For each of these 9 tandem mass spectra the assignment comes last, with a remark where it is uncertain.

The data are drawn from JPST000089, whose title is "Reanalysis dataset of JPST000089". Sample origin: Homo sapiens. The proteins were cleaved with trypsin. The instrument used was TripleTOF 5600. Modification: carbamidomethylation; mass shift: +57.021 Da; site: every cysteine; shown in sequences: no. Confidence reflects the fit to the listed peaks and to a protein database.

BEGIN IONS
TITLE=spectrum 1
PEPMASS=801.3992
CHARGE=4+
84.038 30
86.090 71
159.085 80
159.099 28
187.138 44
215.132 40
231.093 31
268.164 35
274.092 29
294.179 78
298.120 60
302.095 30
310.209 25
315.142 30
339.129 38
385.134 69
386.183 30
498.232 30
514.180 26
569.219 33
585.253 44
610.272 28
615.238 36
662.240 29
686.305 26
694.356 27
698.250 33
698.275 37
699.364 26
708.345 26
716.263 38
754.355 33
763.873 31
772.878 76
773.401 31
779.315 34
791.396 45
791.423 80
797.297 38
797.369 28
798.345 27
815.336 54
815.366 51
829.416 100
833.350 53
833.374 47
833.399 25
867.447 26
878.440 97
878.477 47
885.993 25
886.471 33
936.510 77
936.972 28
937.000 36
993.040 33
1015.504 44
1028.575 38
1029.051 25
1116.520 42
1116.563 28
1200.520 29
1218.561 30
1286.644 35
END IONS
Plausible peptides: {"ETGDETTVWQALTLLEEGLTHSPSNAQFK": 0.90}
Modified residues: none
Calculated monoisotopic mass: 3201.5466 Da
Intensity explained: 38%
Assigned peaks: y2 at 294.18 | b4-H2O at 385.13 | int WQA at 386.18 | int PSNAQ at 498.23 | b5-H2O at 514.18 | y6 at 694.36 | y13 2+ at 708.35 | b7-H2O at 716.26 | y14-H2O 2+ at 763.87 | y14 2+ at 772.88 | y7-H2O at 773.40 | y7 at 791.40 | b8-H2O at 815.34 | y15 2+ at 829.42 | b8 at 833.35 | y8 at 878.44 | y18 2+ at 993.04 | y9 at 1015.50 | y10 at 1116.56 | b11-H2O at 1200.52 | y12 at 1286.64

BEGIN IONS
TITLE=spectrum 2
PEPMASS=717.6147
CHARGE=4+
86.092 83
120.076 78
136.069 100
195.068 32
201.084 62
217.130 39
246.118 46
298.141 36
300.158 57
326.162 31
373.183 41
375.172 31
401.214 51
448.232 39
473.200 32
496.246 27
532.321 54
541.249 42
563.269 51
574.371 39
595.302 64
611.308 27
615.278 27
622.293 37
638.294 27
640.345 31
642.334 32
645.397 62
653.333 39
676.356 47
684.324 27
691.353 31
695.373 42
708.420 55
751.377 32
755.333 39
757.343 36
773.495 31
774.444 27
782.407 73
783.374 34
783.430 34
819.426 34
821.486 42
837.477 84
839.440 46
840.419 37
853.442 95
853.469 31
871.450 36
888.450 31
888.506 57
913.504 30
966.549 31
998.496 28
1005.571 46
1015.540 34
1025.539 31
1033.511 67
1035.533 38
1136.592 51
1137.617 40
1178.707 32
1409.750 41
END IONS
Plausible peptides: {"EAVFPFQPGSVAEVCITFDQANLTVK": 0.80}
Assigned peaks: b2 at 201.08 | b3 at 300.16 | y6 at 645.40 | b6 at 691.35 | y14 2+ at 819.43 | y8-NH3 at 871.45 | y9 at 1035.53 | y10 at 1136.59

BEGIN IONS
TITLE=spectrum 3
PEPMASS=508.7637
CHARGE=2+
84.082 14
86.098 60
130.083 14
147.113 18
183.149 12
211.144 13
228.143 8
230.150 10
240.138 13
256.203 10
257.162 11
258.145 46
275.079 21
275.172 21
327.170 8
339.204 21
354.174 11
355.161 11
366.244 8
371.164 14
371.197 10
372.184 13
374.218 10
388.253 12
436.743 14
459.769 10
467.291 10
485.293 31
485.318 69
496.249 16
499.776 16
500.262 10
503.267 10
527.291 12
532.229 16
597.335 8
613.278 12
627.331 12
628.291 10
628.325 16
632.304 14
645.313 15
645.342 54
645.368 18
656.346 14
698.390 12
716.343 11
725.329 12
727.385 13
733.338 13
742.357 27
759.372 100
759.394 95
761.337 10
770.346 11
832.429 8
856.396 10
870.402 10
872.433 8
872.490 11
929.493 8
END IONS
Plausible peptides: {"SGINCPIQK": 0.99}
Modified residues: only the fixed ones
Calculated monoisotopic mass: 1015.5121 Da
Intensity explained: 56%
Assigned peaks: K-NH3 immonium at 84.08 | L/I immonium at 86.10 | y1 at 147.11 | int PI-CO at 183.15 | int PI at 211.14 | a3 at 230.15 | b3-H2O at 240.14 | y2-H2O at 257.16 | b3 at 258.15 | int NC at 275.08 | y2 at 275.17 | int PIQ at 339.20 | b4-H2O at 354.17 | b4-NH3 at 355.16 | b4 at 372.18 | y3 at 388.25 | y7 2+ at 436.74 | y4 at 485.32 | b5 at 532.23 | y5-NH3 at 628.33 | y5 at 645.34 | b7-NH3 at 725.33 | b7 at 742.36 | y6 at 759.37 | b8 at 870.40 | y8 at 929.49

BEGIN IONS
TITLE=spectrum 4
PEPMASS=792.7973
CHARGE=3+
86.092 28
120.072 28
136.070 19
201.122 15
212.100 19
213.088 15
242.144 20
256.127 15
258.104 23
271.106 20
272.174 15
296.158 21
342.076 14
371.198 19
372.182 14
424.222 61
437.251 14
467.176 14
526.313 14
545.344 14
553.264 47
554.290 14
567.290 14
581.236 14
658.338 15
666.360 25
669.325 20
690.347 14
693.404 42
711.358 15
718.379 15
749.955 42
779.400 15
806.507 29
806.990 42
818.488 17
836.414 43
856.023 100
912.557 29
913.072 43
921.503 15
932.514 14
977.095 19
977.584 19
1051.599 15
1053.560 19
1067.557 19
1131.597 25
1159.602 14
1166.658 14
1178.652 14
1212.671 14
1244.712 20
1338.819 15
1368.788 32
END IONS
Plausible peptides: {"[Gln->pyro-Glu]-QALQEIVILPSLRPELFTGLR": 0.90}
Modified residues: cyclisation to pyroglutamate on the N-terminus
Calculated monoisotopic mass: 2375.3577 Da
Intensity explained: 36%
Assigned peaks: b3 at 296.16 | int LQE at 371.20 | b4 at 424.22 | b5 at 553.26 | b6 at 666.36 | y12 2+ at 693.40 | y13 2+ at 749.96 | y15 2+ at 856.02 | y16 2+ at 912.56 | y8 at 932.51 | y17 2+ at 977.10 | y12-NH3 at 1368.79

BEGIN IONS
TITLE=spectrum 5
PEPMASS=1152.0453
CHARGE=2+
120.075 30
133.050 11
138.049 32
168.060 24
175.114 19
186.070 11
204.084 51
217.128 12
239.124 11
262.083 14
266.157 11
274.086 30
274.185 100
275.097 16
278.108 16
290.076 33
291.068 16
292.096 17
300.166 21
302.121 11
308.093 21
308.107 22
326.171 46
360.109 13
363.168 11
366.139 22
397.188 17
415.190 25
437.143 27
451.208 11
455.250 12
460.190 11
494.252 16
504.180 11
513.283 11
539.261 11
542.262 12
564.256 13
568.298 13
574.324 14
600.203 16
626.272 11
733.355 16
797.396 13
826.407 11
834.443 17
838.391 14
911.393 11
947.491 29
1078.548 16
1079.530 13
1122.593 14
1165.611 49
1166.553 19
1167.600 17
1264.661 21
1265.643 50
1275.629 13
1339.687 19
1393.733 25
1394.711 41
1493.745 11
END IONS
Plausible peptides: {"FCEYNPVEVSMLTCLADVR": 0.90}
Modified residues: only the fixed ones
Calculated monoisotopic mass: 2302.0432 Da
Intensity explained: 19%
Assigned peaks: y2 at 274.19 | b2 at 308.11 | b3 at 437.14 | b4 at 600.20 | y6 at 733.36 | y8 at 947.49 | y9 at 1078.55 | y11 at 1264.66

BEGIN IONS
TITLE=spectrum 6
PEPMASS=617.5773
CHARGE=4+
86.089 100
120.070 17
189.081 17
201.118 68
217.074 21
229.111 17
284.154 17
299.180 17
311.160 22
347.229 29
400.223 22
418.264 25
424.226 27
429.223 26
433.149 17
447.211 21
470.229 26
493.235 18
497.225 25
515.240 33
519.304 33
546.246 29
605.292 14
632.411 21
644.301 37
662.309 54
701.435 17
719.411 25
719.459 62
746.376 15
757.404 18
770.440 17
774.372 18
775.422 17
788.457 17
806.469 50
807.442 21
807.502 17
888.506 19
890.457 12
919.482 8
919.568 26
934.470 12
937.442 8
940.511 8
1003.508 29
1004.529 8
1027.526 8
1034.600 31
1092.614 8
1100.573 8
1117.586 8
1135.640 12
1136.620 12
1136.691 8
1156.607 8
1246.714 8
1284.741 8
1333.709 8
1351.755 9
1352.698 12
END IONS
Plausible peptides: {"LGSAADFLLDISETDLSSLTASIK": 0.90}
Modified residues: none
Calculated monoisotopic mass: 2466.2741 Da
Intensity explained: 26%
Assigned peaks: y3 at 347.23 | b5 at 400.22 | y4 at 418.26 | b6 at 515.24 | y5 at 519.30 | b7-H2O at 644.30 | b7 at 662.31 | y8-H2O at 788.46 | y8 at 806.47 | b10 at 1003.51 | y11 at 1135.64 | y13-H2O at 1333.71

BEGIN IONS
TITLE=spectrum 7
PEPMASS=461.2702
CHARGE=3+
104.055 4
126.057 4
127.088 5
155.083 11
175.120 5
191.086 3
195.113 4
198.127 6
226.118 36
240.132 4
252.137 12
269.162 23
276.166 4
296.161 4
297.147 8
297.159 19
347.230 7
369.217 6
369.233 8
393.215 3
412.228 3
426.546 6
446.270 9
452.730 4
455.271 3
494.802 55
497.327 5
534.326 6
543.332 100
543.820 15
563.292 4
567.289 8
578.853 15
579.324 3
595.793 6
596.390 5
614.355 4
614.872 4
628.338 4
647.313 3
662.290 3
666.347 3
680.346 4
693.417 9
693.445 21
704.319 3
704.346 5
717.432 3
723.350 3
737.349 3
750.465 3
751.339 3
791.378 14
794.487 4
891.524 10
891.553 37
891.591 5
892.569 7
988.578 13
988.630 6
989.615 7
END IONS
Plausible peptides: {"GPAAPPPTPVKPPR": 0.99}
Modified residues: none
Calculated monoisotopic mass: 1380.7878 Da
Intensity explained: 68%
Assigned peaks: a2 at 127.09 | b2 at 155.08 | y1 at 175.12 | int PP at 195.11 | a3 at 198.13 | b3 at 226.12 | a4 at 269.16 | int PPT at 296.16 | b4 at 297.16 | y6 2+ at 347.23 | y3 at 369.23 | int PPPT at 393.22 | y8 2+ at 446.27 | precursor-H2O 3+ at 455.27 | y9 2+ at 494.80 | y4 at 497.33 | y10-H2O 2+ at 534.33 | y10 2+ at 543.33 | y11 2+ at 578.85 | y5 at 596.39 | y12 2+ at 614.36 | y6 at 693.45 | y7 at 794.49 | y8 at 891.55 | y9 at 988.58

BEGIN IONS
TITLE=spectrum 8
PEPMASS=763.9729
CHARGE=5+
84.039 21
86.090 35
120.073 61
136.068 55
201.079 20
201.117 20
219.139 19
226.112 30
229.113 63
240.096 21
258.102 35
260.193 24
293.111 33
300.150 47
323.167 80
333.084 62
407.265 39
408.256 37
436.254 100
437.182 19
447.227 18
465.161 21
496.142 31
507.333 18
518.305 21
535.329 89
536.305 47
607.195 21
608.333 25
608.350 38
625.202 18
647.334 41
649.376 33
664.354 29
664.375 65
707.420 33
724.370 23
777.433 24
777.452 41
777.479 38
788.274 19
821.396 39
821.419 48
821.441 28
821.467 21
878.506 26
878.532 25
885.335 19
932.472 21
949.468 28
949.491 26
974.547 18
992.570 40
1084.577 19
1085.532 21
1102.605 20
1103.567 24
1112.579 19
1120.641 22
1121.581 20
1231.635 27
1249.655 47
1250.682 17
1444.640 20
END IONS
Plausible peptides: {"ATPPQIVNGDQYCGDYELFVEAVEQNTLQEFLK": 0.90}
Modified residues: only the fixed ones
Calculated monoisotopic mass: 3814.8036 Da
Intensity explained: 36%
Assigned peaks: y2 at 260.19 | int CGD at 333.08 | y3 at 407.27 | int PPQI at 436.25 | int FVEA at 447.23 | int GDYE at 465.16 | y4-H2O at 518.31 | y4 at 536.31 | b6 at 608.33 | y5-NH3 at 647.33 | y5 at 664.38 | b7 at 707.42 | y6 at 777.45 | b8 at 821.44 | y7 at 878.51 | y8-H2O at 974.55 | y9-H2O at 1102.61 | b11-H2O at 1103.57 | b11 at 1121.58 | y10-H2O at 1231.64 | y10 at 1249.66 | b13 at 1444.64

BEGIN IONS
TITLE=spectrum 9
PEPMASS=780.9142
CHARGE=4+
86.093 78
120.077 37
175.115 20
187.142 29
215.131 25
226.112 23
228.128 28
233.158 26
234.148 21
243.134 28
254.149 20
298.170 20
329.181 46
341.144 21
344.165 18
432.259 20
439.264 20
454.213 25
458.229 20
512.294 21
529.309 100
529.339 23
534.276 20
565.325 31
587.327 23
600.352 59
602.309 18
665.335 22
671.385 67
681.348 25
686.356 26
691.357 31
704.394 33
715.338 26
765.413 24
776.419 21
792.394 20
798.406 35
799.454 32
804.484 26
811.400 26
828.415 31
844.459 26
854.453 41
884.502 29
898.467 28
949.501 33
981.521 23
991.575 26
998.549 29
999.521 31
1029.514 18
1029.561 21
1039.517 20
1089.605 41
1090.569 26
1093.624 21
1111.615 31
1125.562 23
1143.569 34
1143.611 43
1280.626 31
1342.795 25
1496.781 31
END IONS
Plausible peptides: {"INTLEEQLGLLTSIVDTHNTEQAAPSGLR": 0.99}
Modified residues: none
Calculated monoisotopic mass: 3119.6099 Da
Intensity explained: 37%
Assigned peaks: b3 at 329.18 | y4 at 432.26 | int NTLE at 458.23 | y5-NH3 at 512.29 | y5 at 529.31 | y6 at 600.35 | y7 at 671.39 | y13 2+ at 691.36 | precursor-H2O 4+ at 776.42 | y15 2+ at 798.41 | y8 at 799.45 | b7-NH3 at 811.40 | b7 at 828.42 | y17 2+ at 898.47 | y10 at 1029.51 | y21 2+ at 1090.57 | b10 at 1111.62 | y11-H2O at 1125.56 | y11 at 1143.57 | y12 at 1280.63